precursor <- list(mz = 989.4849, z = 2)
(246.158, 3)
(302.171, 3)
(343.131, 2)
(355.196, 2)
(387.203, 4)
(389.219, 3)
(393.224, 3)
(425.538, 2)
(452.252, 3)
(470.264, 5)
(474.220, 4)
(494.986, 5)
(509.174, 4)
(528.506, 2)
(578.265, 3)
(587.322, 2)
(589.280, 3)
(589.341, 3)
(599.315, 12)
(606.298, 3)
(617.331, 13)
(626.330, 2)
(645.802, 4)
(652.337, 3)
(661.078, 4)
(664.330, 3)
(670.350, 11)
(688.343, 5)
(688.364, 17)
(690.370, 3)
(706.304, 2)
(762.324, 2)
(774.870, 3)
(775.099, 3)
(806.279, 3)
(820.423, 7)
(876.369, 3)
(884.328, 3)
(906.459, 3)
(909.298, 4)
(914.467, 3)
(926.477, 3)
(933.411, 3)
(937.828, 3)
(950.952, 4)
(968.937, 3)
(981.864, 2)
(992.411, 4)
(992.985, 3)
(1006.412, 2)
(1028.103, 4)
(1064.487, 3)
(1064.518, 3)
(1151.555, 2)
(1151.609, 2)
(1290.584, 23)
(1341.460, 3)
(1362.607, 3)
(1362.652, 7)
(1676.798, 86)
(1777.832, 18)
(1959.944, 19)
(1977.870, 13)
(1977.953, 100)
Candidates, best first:
  SLTPAFAPEEDGVAEAFAR, 99%
Elemental formula: C88H132N22O30 | Calculated monoisotopic mass: 1976.9480 Da | Matched intensity: 66% | Backbone bonds with an ion: 10 of 18 | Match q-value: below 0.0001 | Taxon: Caulobacter vibrioides | Measured neutral mass: 1976.955 Da | Order taken from the database: S1-L2, P4-A5, P8-E9, E10-D11, G12-V13, A14-A16, A18-R19
Explained peaks:
1977.95,prec+
1676.80,y16+
1290.58,y12+
1777.83,y17+
688.36,b7+
617.33,b6+
599.32,b6-H2O+
670.35,b7-H2O+
820.42,y8+
470.26,b5+
645.80,y12++
387.20,int PAFA
393.22,y3+
452.25,b5-H2O+
1064.49,y10+
246.16,y2+
914.47,b9+
664.33,y6+
302.17,b3+

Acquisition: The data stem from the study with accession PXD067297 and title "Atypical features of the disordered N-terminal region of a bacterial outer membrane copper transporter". Origin (species): Caulobacter vibrioides NA1000. Caulobacter vibrioides strains with mutated or truncated PcoB (outer membrane copper transporter) and PcoA were compared by proteomics of periplasmic/outer membrane fractions. The study asks how the PcoB N-terminal domain affects PcoA and PcoB abundance and stability. Sample conditions: strain: NA1000; medium: PYE. The proteins were cleaved with trypsin. The instrument used was timsTOF Pro.